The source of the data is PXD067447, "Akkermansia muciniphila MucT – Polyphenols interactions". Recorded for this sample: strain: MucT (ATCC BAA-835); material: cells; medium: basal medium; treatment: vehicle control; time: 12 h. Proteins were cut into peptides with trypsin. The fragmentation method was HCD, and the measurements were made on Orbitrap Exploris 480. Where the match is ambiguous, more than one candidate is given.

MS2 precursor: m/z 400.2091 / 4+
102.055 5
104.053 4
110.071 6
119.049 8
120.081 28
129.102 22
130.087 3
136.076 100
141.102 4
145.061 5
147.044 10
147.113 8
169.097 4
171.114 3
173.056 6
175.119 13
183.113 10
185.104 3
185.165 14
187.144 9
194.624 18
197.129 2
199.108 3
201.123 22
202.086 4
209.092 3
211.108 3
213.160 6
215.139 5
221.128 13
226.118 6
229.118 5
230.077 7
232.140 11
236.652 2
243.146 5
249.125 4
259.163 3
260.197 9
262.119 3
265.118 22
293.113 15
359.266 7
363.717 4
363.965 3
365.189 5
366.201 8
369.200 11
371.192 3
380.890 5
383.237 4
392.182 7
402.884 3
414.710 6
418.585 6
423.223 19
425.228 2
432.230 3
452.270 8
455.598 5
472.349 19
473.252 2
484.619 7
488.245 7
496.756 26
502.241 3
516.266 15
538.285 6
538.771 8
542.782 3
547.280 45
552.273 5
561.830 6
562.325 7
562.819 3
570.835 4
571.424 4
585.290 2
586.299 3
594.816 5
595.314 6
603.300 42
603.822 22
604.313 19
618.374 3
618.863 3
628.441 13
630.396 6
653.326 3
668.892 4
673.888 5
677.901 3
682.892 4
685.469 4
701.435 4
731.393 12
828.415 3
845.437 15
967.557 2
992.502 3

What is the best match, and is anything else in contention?
YEVLTFNKSFHGR
How sure: very strong, 99%

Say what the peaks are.
102.055 → Imm-E
110.071 → Imm-H
120.081 → Imm-F
136.076 → Imm-Y
175.119 → y1
185.104 → y3^2
185.165 → int VL-CO
187.144 → int LT-CO
197.129 → int LT-H2O
201.123 → int EV-CO
211.108 → int EV-H2O
213.160 → int VL
215.139 → int LT
221.128 → int TF-CO
229.118 → int EV
232.140 → y2
243.146 → int NK
249.125 → int TF
262.119 → int FN
265.118 → a2
293.113 → b2
365.189 → y9^3
366.201 → y6^2
369.200 → y3
392.182 → b3
402.884 → y10^3
414.710 → y7-NH3^2
423.223 → y7^2
488.245 → y8-NH3^2
496.756 → y8^2
516.266 → y4
538.771 → y9-NH3^2
547.280 → y9^2
585.290 → y5-H2O
594.816 → y10-H2O^2
595.314 → y10-NH3^2
603.300 → y5
603.822 → y10^2
731.393 → y6
828.415 → y7-NH3
845.437 → y7
992.502 → y8
Another precursor seems to contribute: DGGVLVLK, 2+, precursor 400.75. Ions: y1 147.113, b2 173.056, b3 230.077, y2 260.197, y3 359.266, y4 472.349, y6 628.441